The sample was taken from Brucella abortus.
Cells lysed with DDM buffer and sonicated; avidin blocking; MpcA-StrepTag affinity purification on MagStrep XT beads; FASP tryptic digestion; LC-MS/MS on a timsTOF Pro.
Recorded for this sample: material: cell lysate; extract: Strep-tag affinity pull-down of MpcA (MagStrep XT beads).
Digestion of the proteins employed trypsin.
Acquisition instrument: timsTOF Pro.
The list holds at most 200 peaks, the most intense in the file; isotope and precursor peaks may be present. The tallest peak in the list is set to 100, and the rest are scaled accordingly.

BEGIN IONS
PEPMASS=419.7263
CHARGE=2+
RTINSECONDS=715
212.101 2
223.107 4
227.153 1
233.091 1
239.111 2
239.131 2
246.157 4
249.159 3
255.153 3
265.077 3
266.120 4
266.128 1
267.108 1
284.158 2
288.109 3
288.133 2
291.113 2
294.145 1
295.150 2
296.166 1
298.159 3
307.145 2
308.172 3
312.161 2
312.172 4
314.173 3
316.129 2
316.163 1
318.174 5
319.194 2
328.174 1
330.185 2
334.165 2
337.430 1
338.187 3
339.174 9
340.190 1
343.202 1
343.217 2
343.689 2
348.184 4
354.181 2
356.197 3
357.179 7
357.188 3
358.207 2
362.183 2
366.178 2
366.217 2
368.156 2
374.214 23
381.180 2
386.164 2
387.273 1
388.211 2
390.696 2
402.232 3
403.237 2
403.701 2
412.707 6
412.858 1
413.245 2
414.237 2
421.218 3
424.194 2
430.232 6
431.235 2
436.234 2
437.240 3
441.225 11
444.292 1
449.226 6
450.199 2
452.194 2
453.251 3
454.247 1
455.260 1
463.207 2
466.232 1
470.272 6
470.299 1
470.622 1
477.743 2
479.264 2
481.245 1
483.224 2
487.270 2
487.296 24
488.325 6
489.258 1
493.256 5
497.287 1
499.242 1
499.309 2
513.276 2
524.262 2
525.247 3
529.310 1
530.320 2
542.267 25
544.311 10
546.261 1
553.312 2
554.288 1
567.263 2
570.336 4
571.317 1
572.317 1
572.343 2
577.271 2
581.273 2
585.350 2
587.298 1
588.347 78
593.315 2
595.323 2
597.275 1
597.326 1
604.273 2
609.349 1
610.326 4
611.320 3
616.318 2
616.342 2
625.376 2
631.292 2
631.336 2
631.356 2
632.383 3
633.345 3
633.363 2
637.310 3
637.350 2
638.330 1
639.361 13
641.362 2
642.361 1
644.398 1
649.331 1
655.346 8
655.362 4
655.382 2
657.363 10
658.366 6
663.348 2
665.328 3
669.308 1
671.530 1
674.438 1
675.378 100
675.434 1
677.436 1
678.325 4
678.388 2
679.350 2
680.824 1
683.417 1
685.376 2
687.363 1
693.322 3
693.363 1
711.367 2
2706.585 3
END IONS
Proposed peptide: YSTLQAR (almost certain, 99%)
Calculated monoisotopic mass: 837.4345 Da; Mass error: +4.3 ppm; Bond coverage: 5 of 6; Protein: Small ribosomal subunit protein uS5 (rpsE, Q57CS5); Protein positions: 171-177; Organism: Brucella abortus; Residues whose order the peaks leave open: A6-R7
Identified fragments: 246.157 -> y2 | 374.214 -> y3 | 487.296 -> y4 | 588.347 -> y5 | 675.378 -> y6 | 338.187 -> y6^2 | 357.188 -> y3-NH3 | 470.272 -> y4-NH3 | 570.336 -> y5-H2O | 571.317 -> y5-NH3 | 657.363 -> y6-H2O | 233.091 -> b2-H2O | 223.107 -> a2 | 414.237 -> int TLQA | 430.232 -> int STLQ | 431.235 -> int STLQ+i | 658.366 -> y6-H2O+i